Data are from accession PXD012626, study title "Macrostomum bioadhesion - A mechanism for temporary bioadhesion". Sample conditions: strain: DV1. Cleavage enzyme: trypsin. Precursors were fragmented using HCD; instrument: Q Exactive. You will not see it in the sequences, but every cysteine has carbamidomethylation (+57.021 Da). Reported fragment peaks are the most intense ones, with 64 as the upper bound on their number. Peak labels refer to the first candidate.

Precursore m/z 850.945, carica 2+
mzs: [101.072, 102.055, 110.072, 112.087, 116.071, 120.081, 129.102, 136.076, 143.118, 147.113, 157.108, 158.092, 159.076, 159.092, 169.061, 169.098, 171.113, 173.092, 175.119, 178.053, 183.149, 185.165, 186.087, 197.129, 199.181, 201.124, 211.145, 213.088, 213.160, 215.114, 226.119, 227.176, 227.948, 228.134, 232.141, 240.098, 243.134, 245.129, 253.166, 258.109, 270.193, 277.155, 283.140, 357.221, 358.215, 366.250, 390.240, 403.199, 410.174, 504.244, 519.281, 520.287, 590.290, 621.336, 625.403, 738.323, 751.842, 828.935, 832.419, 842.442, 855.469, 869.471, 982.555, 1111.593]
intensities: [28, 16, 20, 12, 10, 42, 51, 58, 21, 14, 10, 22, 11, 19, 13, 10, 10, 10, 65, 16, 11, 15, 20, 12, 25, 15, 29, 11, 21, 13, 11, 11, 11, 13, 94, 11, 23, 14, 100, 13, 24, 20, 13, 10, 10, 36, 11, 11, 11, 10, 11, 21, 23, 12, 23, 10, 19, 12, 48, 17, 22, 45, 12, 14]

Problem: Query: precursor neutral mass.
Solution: First m/z − 1.00728, then × 2: 1699.875 Da.

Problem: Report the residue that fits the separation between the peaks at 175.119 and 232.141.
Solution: That is a gap of 57.022, so it matches glycine (G) (residue mass 57.021).

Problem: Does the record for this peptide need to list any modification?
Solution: The answer is no.

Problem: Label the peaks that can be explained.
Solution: 175.12 = y1, 232.14 = y2, 590.29 = y5, 832.42 = y7, 270.19 = b2, 625.40 = b5, 869.47 = b7, 982.56 = b8, 1111.59 = b9, 157.11 = y1-H2O, 158.09 = y1-NH3, 215.11 = y2-NH3, 253.17 = b2-NH3, 366.25 = b3-NH3, 101.07 = imm(Q), 102.06 = imm(E), 112.09 = imm(R-NH3)

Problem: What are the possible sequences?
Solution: IRLIEEDLEQTEGR [0.99]